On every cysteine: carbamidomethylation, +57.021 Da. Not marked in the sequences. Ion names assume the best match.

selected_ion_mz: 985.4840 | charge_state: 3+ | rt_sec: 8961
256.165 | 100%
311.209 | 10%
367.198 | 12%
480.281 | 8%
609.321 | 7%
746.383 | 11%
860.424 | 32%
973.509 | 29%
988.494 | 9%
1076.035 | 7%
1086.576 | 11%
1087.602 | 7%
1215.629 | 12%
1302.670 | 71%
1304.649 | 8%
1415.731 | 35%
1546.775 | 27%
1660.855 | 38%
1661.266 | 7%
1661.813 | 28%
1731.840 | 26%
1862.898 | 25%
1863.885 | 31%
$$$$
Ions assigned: b3 256.17, y3 367.20, y4 480.28, y5 609.32, y6 746.38, y7 860.42, y8 973.51, y17(2+) 988.49, y9 1086.58, y10 1215.63, y11 1302.67, y12 1415.73, y13 1546.78, y14 1660.86, y15 1731.84, y16 1862.90
Best hit: IAAMSTTESSIMANMISELINHELGYK
Certainty: very strong, 99%
Modified residues: none; Elemental formula: C126H208N32O43S3; Explained intensity: 82%; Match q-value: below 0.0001; Source protein: Osmoprotectant ABC transporter substrate-binding protein (IGS65_007395, A0AAX1K1X3); Organism: Streptococcus mutans; Observed mass: 2953.430 Da; Order not fixed by the main ion series: I1-A3, M4-S10, G25-K27

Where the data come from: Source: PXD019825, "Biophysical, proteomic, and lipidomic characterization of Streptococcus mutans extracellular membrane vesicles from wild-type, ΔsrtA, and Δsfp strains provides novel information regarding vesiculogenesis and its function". Source species: Streptococcus mutans serotype C. Recorded for this sample: material: cytoplasmic membrane; medium: Terleckyj defined medium; genotype: sfp deletion. Enzyme used for proteolysis: trypsin. The measurements were made on Q Exactive HF.